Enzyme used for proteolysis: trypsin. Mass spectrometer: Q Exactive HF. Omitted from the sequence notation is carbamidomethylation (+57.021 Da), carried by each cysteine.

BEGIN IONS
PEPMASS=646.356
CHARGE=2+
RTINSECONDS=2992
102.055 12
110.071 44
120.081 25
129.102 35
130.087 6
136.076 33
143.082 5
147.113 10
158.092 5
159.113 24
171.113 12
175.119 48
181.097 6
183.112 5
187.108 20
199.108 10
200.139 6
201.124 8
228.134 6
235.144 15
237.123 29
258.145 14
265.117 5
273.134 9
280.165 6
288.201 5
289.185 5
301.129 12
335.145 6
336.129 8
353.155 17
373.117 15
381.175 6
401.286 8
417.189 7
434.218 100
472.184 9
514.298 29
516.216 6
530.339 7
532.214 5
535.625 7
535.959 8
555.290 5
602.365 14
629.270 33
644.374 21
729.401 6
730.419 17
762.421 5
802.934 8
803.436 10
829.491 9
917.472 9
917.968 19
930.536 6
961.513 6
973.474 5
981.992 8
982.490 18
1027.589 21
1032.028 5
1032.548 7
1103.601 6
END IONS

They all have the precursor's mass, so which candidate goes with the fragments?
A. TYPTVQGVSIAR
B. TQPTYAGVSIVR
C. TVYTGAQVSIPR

TYPTVQGVSIAR (A). Counting the matched b and y ions gives 8 for A, 1 for B and 2 for C.

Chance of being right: 0.99
Ions assigned: 175.119 is y1, 136.076 is Imm-Y, 237.123 is a2, 514.298 is y10 2+, 1027.589 is y10, 730.419 is y7, 602.365 is y6, 829.491 is y8, 930.536 is y9, 158.092 is y1-NH3, 265.117 is b2